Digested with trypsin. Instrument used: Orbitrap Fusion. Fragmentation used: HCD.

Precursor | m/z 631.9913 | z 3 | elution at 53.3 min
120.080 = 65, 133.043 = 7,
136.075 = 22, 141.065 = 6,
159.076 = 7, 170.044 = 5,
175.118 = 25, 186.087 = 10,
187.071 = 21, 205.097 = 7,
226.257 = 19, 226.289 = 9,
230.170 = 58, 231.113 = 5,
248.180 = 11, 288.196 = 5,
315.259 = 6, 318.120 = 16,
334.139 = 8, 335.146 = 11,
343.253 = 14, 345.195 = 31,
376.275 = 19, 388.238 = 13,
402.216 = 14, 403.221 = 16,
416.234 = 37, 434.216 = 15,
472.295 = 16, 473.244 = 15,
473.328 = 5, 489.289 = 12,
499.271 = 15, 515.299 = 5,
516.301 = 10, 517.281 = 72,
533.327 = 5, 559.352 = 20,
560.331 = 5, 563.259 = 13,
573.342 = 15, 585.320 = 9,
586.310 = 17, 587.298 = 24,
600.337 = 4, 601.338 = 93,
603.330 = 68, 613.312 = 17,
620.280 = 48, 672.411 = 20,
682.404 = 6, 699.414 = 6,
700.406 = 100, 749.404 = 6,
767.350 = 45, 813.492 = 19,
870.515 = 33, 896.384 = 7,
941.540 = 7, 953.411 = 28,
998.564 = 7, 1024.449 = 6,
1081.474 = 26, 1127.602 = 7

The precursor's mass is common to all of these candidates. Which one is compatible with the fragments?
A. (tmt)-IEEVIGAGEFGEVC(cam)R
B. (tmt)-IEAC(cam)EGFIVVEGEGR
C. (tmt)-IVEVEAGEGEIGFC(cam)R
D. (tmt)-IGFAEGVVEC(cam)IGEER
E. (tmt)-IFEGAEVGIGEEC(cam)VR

Which one? A, (tmt)-IEEVIGAGEFGEVC(cam)R. Match counts for b and y ions: 19 for A, 3 for B, 5 for C, 2 for D and 4 for E.

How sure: near certain
Identified fragments:
b4	700.406
b3	601.338
imm. F	120.080
tag ion	230.170
y5	620.280
y6	767.350
b6	870.515
y8	953.411
y10	1081.474
y1	175.118
int. GE	187.071
a4	672.411
b5	813.492
b2	472.295
y2-NH3	318.120
y3	434.216
a3	573.342
b1	343.253
y4	563.259
y2	335.146
int. GAG	186.087
int. GEF	334.139
b8	998.564
b9	1127.602
imm. C(cam)	133.043
int. FG	205.097
int. GE-CO	159.076
b7	941.540
y7	896.384
a1	315.259
y9	1024.449